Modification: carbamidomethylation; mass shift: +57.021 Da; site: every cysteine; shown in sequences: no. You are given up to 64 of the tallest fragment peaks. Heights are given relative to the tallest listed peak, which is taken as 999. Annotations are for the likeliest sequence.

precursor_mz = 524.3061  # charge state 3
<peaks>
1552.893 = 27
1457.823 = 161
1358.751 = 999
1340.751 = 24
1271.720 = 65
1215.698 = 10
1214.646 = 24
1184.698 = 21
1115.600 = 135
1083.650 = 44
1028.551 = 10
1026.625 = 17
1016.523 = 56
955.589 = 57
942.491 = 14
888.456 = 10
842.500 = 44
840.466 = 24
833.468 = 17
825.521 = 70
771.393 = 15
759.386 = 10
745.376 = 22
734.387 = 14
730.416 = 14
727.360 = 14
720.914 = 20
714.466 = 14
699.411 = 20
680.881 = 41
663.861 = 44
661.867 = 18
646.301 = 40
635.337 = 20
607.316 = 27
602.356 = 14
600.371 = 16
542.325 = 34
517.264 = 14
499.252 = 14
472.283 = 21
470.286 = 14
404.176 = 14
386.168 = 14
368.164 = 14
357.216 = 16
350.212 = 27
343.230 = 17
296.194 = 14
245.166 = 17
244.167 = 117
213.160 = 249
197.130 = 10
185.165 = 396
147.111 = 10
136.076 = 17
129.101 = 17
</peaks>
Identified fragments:
129.101 y_1-18
147.111 y_1
185.165 a_2
197.130 internal VP
213.160 b_2
244.167 y_2
343.230 y_3
357.216 internal KEV
472.283 y_4
542.325 y_10(2+)
600.371 y_5
720.914 y_14-17(2+)
842.500 y_7
955.589 y_8
1026.625 y_9
1083.650 y_10
1184.698 y_11
1271.720 y_12
1340.751 y_13-18
1358.751 y_13
1457.823 y_14
Top candidate: IVSSTGALELKEVPK (confident, 99%)
Calculated monoisotopic mass: 1569.8978 Da
Precursor mass error: -0.8 ppm
Intensity explained: 73%

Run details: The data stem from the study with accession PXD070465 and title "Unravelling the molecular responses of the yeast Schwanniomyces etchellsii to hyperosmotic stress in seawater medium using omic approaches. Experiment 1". Proteolysis: trypsin. MS/MS acquired on TripleTOF 6600+.